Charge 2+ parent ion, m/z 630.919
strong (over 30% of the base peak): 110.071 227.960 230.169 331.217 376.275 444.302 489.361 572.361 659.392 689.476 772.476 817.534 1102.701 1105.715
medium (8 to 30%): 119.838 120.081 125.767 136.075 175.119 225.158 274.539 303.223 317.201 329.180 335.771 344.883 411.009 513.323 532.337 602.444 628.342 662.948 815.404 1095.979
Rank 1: [+229.1629]-TIQSILK[+229.1629] 90%; else [+229.1629]-TLQSLIK[+229.1629] 10%
The I/L forms fit the peaks equally well.
Formula: C52[13C]8H107N11[15N]2O15; Matched intensity: 53%; Cleavages seen: 6 of 6; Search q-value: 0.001; Precursor neutral mass: 1259.823 Da
Peak identities under the best match: y1+ (376.275), y2+ (489.361), y3+ (602.444), y4+ (689.476), y5+ (817.534), b1+ (331.217), b2+ (444.302), b3+ (572.361), b4+ (659.392), b5+ (772.476), a1+ (303.223), IQS internal (329.180), cleaved tag (230.169)

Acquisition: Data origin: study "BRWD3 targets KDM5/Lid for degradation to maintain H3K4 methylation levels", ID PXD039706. The origin of the sample is Drosophila melanogaster. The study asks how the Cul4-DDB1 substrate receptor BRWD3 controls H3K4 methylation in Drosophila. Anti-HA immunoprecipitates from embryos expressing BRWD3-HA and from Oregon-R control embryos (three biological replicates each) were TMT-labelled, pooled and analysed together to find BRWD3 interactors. Experimental condition: material: embryos; time: 18-24 h after egg laying; extract: anti-HA immunoprecipitation; mixed conditions: BRWD3-HA IP and Oregon-R control IP, 3 replicates each. Enzyme used for proteolysis: trypsin. Instrument used: Orbitrap Fusion. Fragmentation used: HCD.